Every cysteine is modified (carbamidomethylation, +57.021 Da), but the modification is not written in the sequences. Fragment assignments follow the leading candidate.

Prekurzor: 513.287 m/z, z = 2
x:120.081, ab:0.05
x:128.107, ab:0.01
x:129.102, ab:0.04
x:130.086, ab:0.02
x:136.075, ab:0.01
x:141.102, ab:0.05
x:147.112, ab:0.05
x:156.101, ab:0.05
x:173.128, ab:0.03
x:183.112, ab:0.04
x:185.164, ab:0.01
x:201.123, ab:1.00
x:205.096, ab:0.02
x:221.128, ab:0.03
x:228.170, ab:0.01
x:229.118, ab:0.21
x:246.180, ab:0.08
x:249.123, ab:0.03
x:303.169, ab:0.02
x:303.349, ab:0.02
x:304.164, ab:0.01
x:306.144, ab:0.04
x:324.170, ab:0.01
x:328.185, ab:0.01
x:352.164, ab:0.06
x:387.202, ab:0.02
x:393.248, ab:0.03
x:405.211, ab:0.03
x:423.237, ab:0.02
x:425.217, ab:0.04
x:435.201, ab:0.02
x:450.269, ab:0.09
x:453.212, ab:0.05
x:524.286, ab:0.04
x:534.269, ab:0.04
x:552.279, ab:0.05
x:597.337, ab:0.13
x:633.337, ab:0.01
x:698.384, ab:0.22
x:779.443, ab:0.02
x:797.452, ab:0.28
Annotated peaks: [(147.112, "y1"), (246.180, "y2"), (393.248, "y3"), (450.269, "y4"), (597.337, "y5"), (698.384, "y6"), (797.452, "y7"), (229.118, "b2"), (328.185, "b3"), (129.102, "y1-H2O"), (130.086, "y1-NH3"), (228.170, "y2-H2O"), (779.443, "y7-H2O"), (201.123, "a2"), (205.096, "int. FG"), (221.128, "int. TF-CO"), (249.123, "int. TF"), (304.164, "int. GFV"), (306.144, "int. TFG"), (352.164, "int. FGF"), (405.211, "int. VTFG"), (453.212, "int. TFGF"), (120.081, "imm(F)")]
First choice: DIVTFGFVK
P(correct): 0.99
Formula: C50H76N10O13 | Explained intensity: 83% | Bonds covered: 7 of 8 | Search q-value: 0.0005 | Stretches of unproven order: D1-I2

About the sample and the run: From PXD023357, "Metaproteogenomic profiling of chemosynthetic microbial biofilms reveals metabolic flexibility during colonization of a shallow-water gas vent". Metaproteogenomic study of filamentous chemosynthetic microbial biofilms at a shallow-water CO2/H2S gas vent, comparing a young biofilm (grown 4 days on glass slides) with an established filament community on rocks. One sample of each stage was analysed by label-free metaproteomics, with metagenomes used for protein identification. Experimental condition: organism: microbial mat metagenome (Epsilon- and Gammaproteobacteria); material: filamentous microbial biofilm; setting: shallow-water marine gas vent, about 3 m depth; extract: total protein, Laemmli buffer and urea, in-gel trypsin digest; method: label-free nanoLC-MS/MS, C18, Q Exactive HF, data-dependent acquisition. The digest was prepared with trypsin.